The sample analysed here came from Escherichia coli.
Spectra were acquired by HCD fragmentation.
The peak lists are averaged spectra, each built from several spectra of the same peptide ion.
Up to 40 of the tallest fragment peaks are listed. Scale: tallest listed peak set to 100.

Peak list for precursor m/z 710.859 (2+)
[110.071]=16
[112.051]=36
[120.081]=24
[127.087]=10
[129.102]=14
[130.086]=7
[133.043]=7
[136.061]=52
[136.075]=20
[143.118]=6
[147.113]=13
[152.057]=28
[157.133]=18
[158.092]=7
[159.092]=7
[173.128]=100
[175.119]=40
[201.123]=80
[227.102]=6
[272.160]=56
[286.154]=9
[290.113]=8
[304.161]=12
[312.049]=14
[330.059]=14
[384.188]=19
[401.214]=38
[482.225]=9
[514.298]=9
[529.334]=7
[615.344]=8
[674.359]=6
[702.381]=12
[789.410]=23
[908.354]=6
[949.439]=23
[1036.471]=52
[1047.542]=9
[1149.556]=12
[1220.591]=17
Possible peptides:
  SIALSC[Carbamidomethyl]SSTLPER (very strong, 99%)
Modifications: carbamidomethylation on C6
Elemental formula: C58H101N17O22S
Share of listed intensity explained: 62%
Order taken from the database: S1-I2
Matched peaks: {"a2": 173.128, "b2": 201.123, "b3": 272.160, "y9": 1036.471, "y1": 175.119, "y3": 401.214, "y7": 789.410, "y8": 949.439, "y3-NH3": 384.188, "y11": 1220.591, "y10": 1149.556, "y2": 304.161, "y6": 702.381, "y4": 514.298, "y2-H2O": 286.154, "y5": 615.344, "y1-NH3": 158.092, "immonium C(cam)": 133.043, "internal PE": 227.102}